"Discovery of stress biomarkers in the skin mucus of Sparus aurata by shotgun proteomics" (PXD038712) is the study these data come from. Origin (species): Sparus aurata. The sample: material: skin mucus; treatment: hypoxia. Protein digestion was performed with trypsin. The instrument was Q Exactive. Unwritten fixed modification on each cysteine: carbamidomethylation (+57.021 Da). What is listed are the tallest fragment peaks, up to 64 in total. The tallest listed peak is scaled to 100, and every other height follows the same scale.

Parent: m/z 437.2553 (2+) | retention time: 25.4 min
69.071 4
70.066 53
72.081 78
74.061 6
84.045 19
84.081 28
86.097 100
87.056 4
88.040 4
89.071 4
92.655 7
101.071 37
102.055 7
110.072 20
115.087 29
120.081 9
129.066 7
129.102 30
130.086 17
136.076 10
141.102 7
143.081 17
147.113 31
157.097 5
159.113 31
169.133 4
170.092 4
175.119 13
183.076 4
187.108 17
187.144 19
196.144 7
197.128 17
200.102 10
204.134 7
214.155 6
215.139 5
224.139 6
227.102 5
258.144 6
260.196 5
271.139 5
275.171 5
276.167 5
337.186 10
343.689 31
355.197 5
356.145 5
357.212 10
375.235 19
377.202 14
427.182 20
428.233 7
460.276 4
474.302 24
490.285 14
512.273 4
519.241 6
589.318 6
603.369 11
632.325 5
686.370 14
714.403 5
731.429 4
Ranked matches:
1. AAQLLTEK - high, 99%
Elemental formula: C38H68N10O13
Share of listed intensity explained: 42%
Cleavages seen: 5 of 7
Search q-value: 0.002
Species: Sparus aurata
Peak identities:
mz,ion
74.06,imm(T)
84.05,imm(E-H2O)
84.08,imm(K-NH3)
86.10,imm(L/I)
101.07,imm(Q)
102.06,imm(E)
115.09,a2
129.10,y1-H2O
130.09,y1-NH3
143.08,b2
147.11,y1
258.14,y2-H2O
271.14,b3
357.21,y6-H2O++
377.20,y3
490.29,y4
603.37,y5
714.40,y6-NH3
731.43,y6